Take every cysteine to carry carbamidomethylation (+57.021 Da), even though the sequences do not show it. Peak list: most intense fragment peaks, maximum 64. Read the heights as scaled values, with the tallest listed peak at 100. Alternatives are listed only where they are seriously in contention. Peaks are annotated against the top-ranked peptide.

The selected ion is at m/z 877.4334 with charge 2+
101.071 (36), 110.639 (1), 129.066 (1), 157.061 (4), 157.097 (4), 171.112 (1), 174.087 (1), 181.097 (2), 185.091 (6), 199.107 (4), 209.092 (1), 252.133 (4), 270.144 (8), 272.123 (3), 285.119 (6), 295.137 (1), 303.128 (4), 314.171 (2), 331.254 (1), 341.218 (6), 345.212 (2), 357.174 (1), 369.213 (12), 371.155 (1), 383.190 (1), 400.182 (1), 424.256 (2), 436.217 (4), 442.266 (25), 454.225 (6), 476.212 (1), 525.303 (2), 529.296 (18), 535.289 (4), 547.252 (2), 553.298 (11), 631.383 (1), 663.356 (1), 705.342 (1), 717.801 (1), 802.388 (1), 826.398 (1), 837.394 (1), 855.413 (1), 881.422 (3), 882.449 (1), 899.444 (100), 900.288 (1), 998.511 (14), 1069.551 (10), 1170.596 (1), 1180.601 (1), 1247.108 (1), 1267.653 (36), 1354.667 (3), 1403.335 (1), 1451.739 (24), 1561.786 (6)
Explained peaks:
y3	345.212
y4	442.266
y5	529.296
y8	802.388
y9	899.444
y10	998.511
y11	1069.551
y12	1170.596
y13	1267.653
y14	1354.667
y15	1451.739
b3	303.128
b4	400.182
b9	855.413
y4-H2O	424.256
y9-H2O	881.422
y16-H2O	1561.786
b2-H2O	157.061
b3-H2O	285.119
int. PS-CO	157.097
int. AV	171.112
int. PT-H2O	181.097
int. PS	185.091
int. PT	199.107
int. PTA-H2O	252.133
int. PTA	270.144
int. SPTA	357.174
int. PTAV	369.213
int. PASD	371.155
int. PSPT	383.190
int. PSPTA	454.225
int. PSPTAV	553.298
immonium Q	101.071
Leading candidate: SSQPSPTAVPASDSPPTK
P(correct): 99%
Mass error: -0.4 ppm
Bonds covered: 11 of 17
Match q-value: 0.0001
Measured neutral mass: 1752.852 Da
Residues the ladder does not order: S1-Q3, A11-D13, P16-K18

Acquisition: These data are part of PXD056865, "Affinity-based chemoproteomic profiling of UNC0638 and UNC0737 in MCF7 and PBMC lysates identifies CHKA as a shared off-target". Origin (species): Homo sapiens. Digestion of the proteins employed trypsin. Acquired on Q Exactive. Charge deconvolution was applied to those fragments whose charge was readable.